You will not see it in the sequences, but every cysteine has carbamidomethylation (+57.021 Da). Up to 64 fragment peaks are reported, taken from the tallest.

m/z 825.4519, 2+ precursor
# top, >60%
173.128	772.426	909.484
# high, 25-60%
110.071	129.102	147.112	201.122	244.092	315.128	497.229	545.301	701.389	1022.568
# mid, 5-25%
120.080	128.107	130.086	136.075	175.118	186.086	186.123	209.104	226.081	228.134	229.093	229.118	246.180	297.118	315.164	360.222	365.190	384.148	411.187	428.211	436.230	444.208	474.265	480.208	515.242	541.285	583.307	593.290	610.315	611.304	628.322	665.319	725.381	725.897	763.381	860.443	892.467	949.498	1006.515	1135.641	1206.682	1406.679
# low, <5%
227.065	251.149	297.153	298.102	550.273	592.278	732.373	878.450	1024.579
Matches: {"SINEALLHAGVANNVK": 0.99}
Mods: none; Elemental formula: C71H120N22O23; Bond coverage: 14 of 15; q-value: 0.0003
Explained peaks: 909.484 [y(9)], 173.128 [a(2)], 772.426 [y(8)], 315.128 [int NEA], 244.092 [int NE], 701.389 [y(7)], 497.229 [b(5)-H2O], 147.112 [y(1)], 1022.568 [y(10)], 201.122 [b(2)], 129.102 [y(1)-H2O], 545.301 [y(5)], 110.071 [imm. H], 130.086 [y(1)-NH3], 444.208 [b(4)], 315.164 [b(3)], 226.081 [int NE-H2O], 515.242 [b(5)], 246.180 [y(2)], 949.498 [b(9)], 428.211 [int INEA], 610.315 [b(6)-H2O], 297.118 [int NEA-H2O], 1206.682 [y(12)], 1135.641 [y(11)], 628.322 [b(6)], 360.222 [y(3)], 228.134 [int IN], 474.265 [y(4)], 611.304 [b(6)-NH3], 892.467 [y(9)-NH3], 186.086 [int AN], 209.104 [int HA], 365.190 [int HAGV], 229.093 [int NN], 1006.515 [b(10)], 725.381 [y(14)²⁺], 251.149 [int LH], 297.153 [b(3)-H2O]

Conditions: Enzymatic digestion was performed using trypsin. Instrument used: Q Exactive. Where isotope peaks gave a fragment's charge, it was converted to its singly charged m/z.